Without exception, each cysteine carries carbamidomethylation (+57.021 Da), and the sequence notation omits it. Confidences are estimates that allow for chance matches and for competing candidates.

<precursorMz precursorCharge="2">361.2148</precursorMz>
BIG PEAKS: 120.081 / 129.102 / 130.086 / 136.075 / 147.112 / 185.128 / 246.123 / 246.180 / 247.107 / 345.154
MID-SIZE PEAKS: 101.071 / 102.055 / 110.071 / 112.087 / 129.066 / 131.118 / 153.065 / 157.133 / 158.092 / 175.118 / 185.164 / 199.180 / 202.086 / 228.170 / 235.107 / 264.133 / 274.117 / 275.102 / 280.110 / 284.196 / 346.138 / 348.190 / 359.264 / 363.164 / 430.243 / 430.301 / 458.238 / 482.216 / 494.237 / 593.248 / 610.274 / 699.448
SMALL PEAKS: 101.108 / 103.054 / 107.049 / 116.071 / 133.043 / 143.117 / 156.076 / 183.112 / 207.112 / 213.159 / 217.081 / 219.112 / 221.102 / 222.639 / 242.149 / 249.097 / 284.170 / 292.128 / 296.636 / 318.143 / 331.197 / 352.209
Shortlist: {"GAYAVLK": "very low, 30%", "GAYALVK": "very low, 15%"}
The order of two neighbouring residues is in doubt.
Observed mass: 720.415 Da
Peak labels, taking the likeliest candidate:
* 147.11 = y1
* 359.26 = y3
* 430.30 = y4
* 129.07 = b2
* 292.13 = b3
* 363.16 = b4
* 129.10 = y1-H2O
* 130.09 = y1-NH3
* 274.12 = b3-H2O
* 345.15 = b4-H2O
* 101.07 = a2
* 264.13 = a3
* 352.21 = prec-H2O 2+
* 284.20 = internal AVL
* 101.11 = immonium K
* 136.08 = immonium Y

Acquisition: Proteolysis was carried out with trypsin.